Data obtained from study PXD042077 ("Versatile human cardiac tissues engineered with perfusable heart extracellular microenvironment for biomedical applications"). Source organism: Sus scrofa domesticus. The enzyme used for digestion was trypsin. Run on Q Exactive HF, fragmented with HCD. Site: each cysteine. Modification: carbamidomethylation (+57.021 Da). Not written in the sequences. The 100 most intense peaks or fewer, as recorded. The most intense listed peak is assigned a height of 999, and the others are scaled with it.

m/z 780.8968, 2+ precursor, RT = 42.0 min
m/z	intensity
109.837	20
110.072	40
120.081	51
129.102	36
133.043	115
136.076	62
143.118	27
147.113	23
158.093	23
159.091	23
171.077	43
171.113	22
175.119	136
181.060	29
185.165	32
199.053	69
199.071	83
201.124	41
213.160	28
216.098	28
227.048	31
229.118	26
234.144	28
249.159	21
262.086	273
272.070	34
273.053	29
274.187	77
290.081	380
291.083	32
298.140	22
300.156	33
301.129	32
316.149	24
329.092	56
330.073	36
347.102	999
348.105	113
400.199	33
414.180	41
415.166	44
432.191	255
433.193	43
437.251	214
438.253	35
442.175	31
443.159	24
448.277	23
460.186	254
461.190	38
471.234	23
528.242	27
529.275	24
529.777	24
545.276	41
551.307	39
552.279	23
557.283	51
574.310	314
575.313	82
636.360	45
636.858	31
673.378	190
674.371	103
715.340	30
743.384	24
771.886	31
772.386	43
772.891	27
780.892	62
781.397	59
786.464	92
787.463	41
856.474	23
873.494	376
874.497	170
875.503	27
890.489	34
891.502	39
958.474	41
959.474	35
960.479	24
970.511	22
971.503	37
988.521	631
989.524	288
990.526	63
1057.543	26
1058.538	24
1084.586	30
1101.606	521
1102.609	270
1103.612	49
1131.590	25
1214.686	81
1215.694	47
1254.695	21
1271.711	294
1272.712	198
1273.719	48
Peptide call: CEGLIDSLVHYVR (confidence 99%)
Chemical formula: C68H109N19O21S
Calculated mass: 1559.7766 Da
Precursor mass error: +1.6 ppm
Matched intensity: 86%
Bonds covered: 11 of 12
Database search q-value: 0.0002
Measured neutral mass: 1559.779 Da
Order taken from the database: C1-E2
Annotated peaks: 110.07 [imm(H)] | 133.04 [a1] | 136.08 [imm(Y)] | 143.12 [int(GL-CO)] | 158.09 [y1-NH3] | 171.11 [int(GL)] | 175.12 [y1] | 185.17 [int(LV-CO)] | 201.12 [int(SL)] | 213.16 [int(LV)] | 229.12 [int(ID)] | 262.09 [a2] | 272.07 [b2-H2O] | 274.19 [y2] | 290.08 [b2] | 291.08 [b2 iso1] | 298.14 [int(IDS-H2O)] | 300.16 [int(EGL)] | 301.13 [int(HY)] | 316.15 [int(IDS)] | 329.09 [b3-H2O] | 347.10 [b3] | 348.11 [b3 iso1] | 400.20 [int(VHY)] | 432.19 [a4] | 433.19 [a4 iso1] | 437.25 [y3] | 438.25 [y3 iso1] | 442.18 [b4-H2O] | 460.19 [b4] | 461.19 [b4 iso1] | 551.31 [y9²⁺] | 557.28 [y4-NH3] | 574.31 [y4] | 575.31 [y4 iso1] | 636.36 [y11²⁺] | 636.86 [y11²⁺ iso1] | 673.38 [y5] | 771.89 [precursor-H2O²⁺] | 772.39 [precursor-NH3²⁺] | 772.89 [precursor-NH3²⁺ iso1] | 780.89 [precursor²⁺] | 781.40 [precursor²⁺ iso1] | 786.46 [y6] | 787.46 [y6 iso1] | 856.47 [y7-NH3] | 873.49 [y7] | 874.50 [y7 iso1] | 875.50 [y7 iso2] | 970.51 [y8-H2O] | 971.50 [y8-NH3] | 988.52 [y8] | 989.52 [y8 iso1] | 990.53 [y8 iso2] | 1084.59 [y9-NH3] | 1101.61 [y9] | 1102.61 [y9 iso1] | 1103.61 [y9 iso2] | 1214.69 [y10] | 1215.69 [y10 iso1] | 1254.70 [y11-NH3] | 1271.71 [y11] | 1272.71 [y11 iso1] | 1273.72 [y11 iso2]